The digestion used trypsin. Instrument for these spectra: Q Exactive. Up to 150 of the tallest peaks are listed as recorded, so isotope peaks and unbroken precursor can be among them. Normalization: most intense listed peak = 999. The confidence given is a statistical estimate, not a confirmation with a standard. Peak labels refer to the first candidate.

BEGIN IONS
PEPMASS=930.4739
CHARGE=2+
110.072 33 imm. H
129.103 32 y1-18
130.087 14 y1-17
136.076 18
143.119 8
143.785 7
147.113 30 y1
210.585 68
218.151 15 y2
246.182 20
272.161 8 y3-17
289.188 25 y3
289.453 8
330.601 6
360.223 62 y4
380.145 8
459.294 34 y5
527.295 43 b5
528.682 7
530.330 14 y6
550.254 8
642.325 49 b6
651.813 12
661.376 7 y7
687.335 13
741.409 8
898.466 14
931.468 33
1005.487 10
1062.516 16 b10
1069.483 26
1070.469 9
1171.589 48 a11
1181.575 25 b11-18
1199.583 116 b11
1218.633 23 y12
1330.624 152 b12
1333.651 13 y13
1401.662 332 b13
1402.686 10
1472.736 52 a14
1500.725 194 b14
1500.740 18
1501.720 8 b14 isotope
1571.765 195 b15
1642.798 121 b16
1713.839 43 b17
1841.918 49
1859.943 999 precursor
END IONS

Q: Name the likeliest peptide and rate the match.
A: RIAADDVFSSHMAVAAAK (confident, 99%)

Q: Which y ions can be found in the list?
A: y1, y2, y3, y4, y5, y6, y7, y12 and y13.